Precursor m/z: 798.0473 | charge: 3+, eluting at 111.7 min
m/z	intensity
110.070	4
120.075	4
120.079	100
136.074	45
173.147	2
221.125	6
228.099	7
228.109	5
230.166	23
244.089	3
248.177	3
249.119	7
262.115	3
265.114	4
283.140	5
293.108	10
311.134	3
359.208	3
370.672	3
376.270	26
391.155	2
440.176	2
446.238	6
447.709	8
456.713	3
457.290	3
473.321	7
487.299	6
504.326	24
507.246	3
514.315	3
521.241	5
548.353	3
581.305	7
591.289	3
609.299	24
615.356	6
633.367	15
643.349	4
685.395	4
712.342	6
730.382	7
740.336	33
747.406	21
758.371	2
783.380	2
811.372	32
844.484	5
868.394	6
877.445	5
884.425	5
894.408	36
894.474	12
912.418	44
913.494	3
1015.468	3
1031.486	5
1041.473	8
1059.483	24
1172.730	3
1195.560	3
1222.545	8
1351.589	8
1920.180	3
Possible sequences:
1) (tmt)-ESYMATFYEFFNEQK(tmt) (99%)
Mods: a TMT 6/10/11-plex tag on the N-terminus and a TMT 6/10/11-plex tag on K15
Elemental formula: C106[13C]8H160N20[15N]2O32S
Matched intensity: 85%
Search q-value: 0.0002
Stretches of unproven order: none
Ion assignments: {"imm. F": 120.079, "imm. Y": 136.074, "internal TF-CO": 221.125, "whole tag": 230.166, "internal NE": 244.089, "internal TF": 249.119, "internal FN": 262.115, "internal YE-CO": 265.114, "internal FY-CO": 283.140, "internal YE": 293.108, "internal FY": 311.134, "b1+": 359.208, "y1+": 376.270, "internal FNE": 391.155, "internal FYE": 440.176, "b2+": 446.238, "y2-NH3+": 487.299, "y2+": 504.326, "a3+": 581.305, "b3-H2O+": 591.289, "b3+": 609.299, "y3-H2O+": 615.356, "y3+": 633.367, "a4+": 712.342, "y4-NH3+": 730.382, "b4+": 740.336, "y4+": 747.406, "a5+": 783.380, "b5+": 811.372, "y5-NH3+": 877.445, "a6+": 884.425, "b6-H2O+": 894.408, "y5+": 894.474, "b6+": 912.418, "a7+": 1031.486, "b7-H2O+": 1041.473, "b7+": 1059.483, "b8+": 1222.545, "b9+": 1351.589}

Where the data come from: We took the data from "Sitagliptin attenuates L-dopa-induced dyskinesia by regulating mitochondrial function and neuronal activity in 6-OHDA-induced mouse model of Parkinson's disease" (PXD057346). The biological source of the sample is Mus musculus. Recorded for this sample: run type: fraction series; material: striatum; mixed conditions: vehicle + L-dopa and sitagliptin + L-dopa; fraction: fraction 11. The digestion used trypsin. Acquired on Orbitrap Exploris 240 with HCD.